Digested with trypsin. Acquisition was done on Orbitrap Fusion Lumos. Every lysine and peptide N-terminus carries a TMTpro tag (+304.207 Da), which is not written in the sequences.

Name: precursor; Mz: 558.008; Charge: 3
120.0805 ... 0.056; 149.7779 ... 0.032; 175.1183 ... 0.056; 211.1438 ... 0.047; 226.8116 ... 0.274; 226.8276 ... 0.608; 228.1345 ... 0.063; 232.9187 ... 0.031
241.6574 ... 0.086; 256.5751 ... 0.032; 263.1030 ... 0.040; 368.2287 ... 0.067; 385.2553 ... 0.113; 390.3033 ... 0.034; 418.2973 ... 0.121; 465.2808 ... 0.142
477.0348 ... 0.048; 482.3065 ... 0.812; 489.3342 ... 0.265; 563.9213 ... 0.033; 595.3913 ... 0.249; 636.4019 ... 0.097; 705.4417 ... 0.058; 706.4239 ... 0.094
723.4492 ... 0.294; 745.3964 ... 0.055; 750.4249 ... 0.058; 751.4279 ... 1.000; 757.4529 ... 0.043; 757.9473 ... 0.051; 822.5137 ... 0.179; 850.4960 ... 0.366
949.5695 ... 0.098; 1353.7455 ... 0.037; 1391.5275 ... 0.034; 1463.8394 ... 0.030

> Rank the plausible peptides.
LAFDVVQLPPLR
Confidence: almost certain, 99%
Other possibilities: n/a

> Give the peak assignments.
120.0805 imm F, 175.1183 y1, 211.1438 int(LP), 228.1345 int(VQ), 241.6574 y4++, 263.1030 int(FD), 368.2287 y3-NH3, 385.2553 y3, 390.3033 a1, 418.2973 b1, 465.2808 y4-NH3, 482.3065 y4, 489.3342 b2, 595.3913 y5, 636.4019 b3, 706.4239 y6-NH3, 723.4492 y6, 751.4279 b4, 822.5137 y7, 850.4960 b5, 949.5695 b6

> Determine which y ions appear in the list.
y1, y3, y4, y5, y6 and y7.

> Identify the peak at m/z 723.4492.
m/z 723.4492, ion y6, the last 6 residues (QLPPLR), charge 1+.

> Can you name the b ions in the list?
b1, b2, b3, b4, b5 and b6.

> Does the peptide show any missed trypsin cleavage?
None.